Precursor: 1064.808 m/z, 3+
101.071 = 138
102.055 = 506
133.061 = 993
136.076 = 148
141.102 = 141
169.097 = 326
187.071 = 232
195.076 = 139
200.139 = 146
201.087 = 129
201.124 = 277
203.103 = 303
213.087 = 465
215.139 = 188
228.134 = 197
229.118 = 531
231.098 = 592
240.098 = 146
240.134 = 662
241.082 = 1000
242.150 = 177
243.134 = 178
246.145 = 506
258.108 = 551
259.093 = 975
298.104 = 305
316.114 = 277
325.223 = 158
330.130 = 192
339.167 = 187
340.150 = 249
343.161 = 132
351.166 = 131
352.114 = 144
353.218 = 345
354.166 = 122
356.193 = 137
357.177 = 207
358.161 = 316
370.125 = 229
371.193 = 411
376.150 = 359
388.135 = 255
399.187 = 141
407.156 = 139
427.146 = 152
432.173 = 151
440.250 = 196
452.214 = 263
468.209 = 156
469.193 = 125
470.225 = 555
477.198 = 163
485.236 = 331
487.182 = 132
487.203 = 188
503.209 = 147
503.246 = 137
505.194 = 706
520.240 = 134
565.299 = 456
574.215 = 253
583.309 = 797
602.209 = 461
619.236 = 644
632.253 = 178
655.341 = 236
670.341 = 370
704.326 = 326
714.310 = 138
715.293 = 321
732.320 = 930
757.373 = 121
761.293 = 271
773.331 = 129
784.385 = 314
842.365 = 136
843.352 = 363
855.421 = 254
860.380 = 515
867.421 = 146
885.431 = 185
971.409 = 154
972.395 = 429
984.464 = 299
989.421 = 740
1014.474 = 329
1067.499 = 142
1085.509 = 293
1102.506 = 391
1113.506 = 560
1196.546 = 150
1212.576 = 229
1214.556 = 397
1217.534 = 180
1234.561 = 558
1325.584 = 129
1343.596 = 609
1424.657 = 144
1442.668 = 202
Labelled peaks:
133.06  y1+ +N
246.15  y2+ +L
503.25  y4+ +QE
1234.56  y10+
231.10  b2+ +TE
399.19  b4+ +PA
470.23  b5+ +A
583.31  b6+ +L
670.34  b7+ +S
757.37  b8+ +S
885.43  b9+ +Q
1014.47  b10+ +E
1085.51  b11+ +A
1214.56  b12+ +E
1343.60  b13+ +E
1442.67  b14+ +V
228.13  y2-H2O+
229.12  y2-NH3+
357.18  y3-H2O+
358.16  y3-NH3+
485.24  y4-H2O+
1217.53  y10-NH3+
213.09  b2-H2O+
452.21  b5-H2O+
565.30  b6-H2O+
867.42  b9-H2O+
1067.50  b11-H2O+
1196.55  b12-H2O+
1325.58  b13-H2O+
1424.66  b14-H2O+
203.10  a2+
371.19  a4+
240.10  EGA-H2O internal
240.13  PAA internal
258.11  EGA internal
298.10  EEG-H2O internal
316.11  EEG internal
330.13  EAE internal
353.22  PAAL internal
356.19  NLQ internal
370.13  EEE-H2O internal
376.15  PDY internal
388.14  EEE internal
407.16  YEN internal
432.17  SSQE internal
440.25  PAALS internal
487.20  EEVE internal
505.19  PDYE internal
520.24  YENL internal
619.24  PDYEN internal
732.32  PDYENL internal
101.07  Imm-Q
102.06  Imm-E
136.08  Imm-Y
Likeliest peptide: TEPAALSSQEAEEVEEEGAPDYENLQELN via the M+1 peak (90%)
Modifications: none; Elemental formula: C133H203N33O58; Monoisotopic mass: 3190.3950 Da; Precursor neutral mass: 3191.402 Da (M+1 peak)

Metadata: The sample derives from Homo sapiens. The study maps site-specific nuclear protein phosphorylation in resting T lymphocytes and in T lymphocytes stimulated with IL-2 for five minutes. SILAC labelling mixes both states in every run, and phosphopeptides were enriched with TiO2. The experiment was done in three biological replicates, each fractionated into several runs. MS/MS fragmentation: HCD.